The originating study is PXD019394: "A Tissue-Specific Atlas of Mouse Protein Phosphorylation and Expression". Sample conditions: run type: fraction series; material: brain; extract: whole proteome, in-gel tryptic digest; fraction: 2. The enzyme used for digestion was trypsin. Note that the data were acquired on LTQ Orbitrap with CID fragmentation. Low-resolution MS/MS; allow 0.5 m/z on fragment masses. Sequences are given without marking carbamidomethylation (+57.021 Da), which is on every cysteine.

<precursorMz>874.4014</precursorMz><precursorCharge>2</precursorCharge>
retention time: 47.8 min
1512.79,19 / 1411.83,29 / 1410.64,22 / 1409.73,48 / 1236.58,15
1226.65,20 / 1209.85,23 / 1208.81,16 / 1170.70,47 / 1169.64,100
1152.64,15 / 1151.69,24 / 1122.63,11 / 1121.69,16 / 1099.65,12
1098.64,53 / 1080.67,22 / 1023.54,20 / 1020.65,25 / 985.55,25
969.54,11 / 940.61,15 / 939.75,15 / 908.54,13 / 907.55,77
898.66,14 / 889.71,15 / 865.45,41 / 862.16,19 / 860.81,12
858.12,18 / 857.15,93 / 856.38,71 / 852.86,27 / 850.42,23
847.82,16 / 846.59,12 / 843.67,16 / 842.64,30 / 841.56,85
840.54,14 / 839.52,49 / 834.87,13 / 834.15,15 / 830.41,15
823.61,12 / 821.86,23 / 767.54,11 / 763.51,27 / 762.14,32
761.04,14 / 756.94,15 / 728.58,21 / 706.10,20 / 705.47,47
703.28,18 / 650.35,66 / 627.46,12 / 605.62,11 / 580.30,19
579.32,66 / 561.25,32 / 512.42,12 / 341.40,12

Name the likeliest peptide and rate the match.
  SPQAQDTLGSLAGGQTGC: 99%

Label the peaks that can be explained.
512.42 (b5+) | 561.25 (y6-H2O+) | 579.32 (y6+) | 580.30 (y6+ iso1) | 627.46 (b6+) | 650.35 (y7+) | 763.51 (y8+) | 841.56 (b8+) | 842.64 (b8+ iso1) | 850.42 (y9+) | 865.45 (prec-H2O++) | 898.66 (b9+) | 907.55 (y10+) | 908.54 (y10+ iso1) | 985.55 (b10+) | 1020.65 (y11+) | 1080.67 (b11-H2O+) | 1098.64 (b11+) | 1099.65 (b11+ iso1) | 1121.69 (y12+) | 1122.63 (y12+ iso1) | 1151.69 (b12-H2O+) | 1169.64 (b12+) | 1170.70 (b12+ iso1) | 1226.65 (b13+) | 1236.58 (y13+) | 1411.83 (b15+) | 1512.79 (b16+)

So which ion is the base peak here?
The peak at m/z 1169.64 is the ion b12+, which here means the first 12 residues (SPQAQDTLGSLA), charge 1+.

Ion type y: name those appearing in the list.
y6, y7, y8, y9, y10, y11, y12 and y13.

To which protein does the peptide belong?
Microtubule-associated protein 1A (Map1a, Q9QYR6), residues 1062 to 1079.

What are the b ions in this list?
b5, b6, b8, b9, b10, b11, b12, b13, b15 and b16.